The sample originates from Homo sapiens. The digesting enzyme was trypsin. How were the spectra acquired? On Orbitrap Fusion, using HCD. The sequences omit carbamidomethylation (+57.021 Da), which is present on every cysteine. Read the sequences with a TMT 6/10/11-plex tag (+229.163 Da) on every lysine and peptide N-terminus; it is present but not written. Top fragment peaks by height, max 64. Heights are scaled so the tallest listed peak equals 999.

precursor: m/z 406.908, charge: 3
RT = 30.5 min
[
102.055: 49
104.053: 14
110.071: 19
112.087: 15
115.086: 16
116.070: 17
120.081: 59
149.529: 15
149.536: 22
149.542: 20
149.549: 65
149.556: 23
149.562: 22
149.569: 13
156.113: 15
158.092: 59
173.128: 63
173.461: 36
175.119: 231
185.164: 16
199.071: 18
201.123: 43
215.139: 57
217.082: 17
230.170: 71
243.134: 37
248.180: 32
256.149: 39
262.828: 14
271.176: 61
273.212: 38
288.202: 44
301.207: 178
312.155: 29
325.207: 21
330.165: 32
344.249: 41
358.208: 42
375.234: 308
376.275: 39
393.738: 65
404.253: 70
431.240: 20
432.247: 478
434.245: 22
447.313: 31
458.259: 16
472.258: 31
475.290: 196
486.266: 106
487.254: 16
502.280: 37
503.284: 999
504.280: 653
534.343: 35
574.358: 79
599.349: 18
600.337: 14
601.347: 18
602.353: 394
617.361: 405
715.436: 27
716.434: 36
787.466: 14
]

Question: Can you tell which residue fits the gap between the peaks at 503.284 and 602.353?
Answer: The spacing of 99.069 matches valine (V), whose residue mass is 99.068.

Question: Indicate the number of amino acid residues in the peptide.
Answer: It has 9 residues.

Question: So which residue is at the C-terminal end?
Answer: R, arginine.

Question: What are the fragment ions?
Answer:
y1	175.119
y2	288.202
y3	375.234
y4	504.280
y5	617.361
y6	716.434
y7	787.466
b1	301.207
b2	432.247
b3	503.284
b4	602.353
b5	715.436
y1-NH3	158.092
y2-NH3	271.176
y3-NH3	358.208
y4-H2O	486.266
y4-NH3	487.254
y5-H2O	599.349
y5-NH3	600.337
a1	273.212
a2	404.253
a3	475.290
a4	574.358
internal SL-CO	173.128
internal ES-H2O	199.071
internal SL	201.123
internal LE-CO	215.139
internal ES	217.082
internal LE	243.134
internal LES-H2O	312.155
internal LES	330.165
Imm-E	102.055
Imm-M	104.053
Imm-R-NH3	112.087
tag ion	230.170

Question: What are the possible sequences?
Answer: AMAVLESLR - 99%